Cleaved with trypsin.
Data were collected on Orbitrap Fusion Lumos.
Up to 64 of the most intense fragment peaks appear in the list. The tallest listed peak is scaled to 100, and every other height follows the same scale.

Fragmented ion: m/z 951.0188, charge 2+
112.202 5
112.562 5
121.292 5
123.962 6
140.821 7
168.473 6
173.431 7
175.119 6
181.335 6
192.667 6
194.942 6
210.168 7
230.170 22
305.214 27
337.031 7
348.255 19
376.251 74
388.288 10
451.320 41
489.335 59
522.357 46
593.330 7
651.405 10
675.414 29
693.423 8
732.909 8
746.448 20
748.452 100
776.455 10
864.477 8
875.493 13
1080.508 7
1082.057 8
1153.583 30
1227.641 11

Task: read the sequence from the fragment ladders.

The neutral mass calculated from the precursor m/z 951.0188 and charge 2+ is 1900.023 Da.

The y-ion series, read from the C-terminus, with a start of 19.018 (water plus a proton):
y1 451.320: +432.302 = K(+304.21)
y2 522.357: +71.037 = A
y3 651.405: +129.048 = E
y4 748.452: +97.047 = P
Remainder from the last y ion to MH+: 1152.58 = a gap of unknown composition

b series read N-terminus first; origin at a proton (1.007):
b1 376.251: +375.244 = A with the terminal +304.21
b2 489.335: +113.084 = L/I
b3 675.414: +186.079 = W
b4 746.448: +71.034 = A
b5 875.493: +129.045 = E
b7 1153.583: +278.090 = possibly D + Y, or F + M, or M + M(+15.99)

Reading, N- to C-terminus: [+304.2071]-ALWAE[gap 278.090]PEAK[+304.2071] (unresolved stretches are given as masses). L = Leu or Ile.

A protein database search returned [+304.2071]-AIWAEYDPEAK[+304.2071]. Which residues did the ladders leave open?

- YD: calculated 278.090, observed 278.090
Calculated mass 1900.023 Da; observed 1900.023 Da.

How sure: secure
Interpreted peaks: y1 = 451.320 | y2 = 522.357 | y3 = 651.405 | y4 = 748.452 | b1 = 376.251 | b2 = 489.335 | b3 = 675.414 | b4 = 746.448 | b5 = 875.493 | b7 = 1153.583 | a1 = 348.255 | cleaved tag = 305.214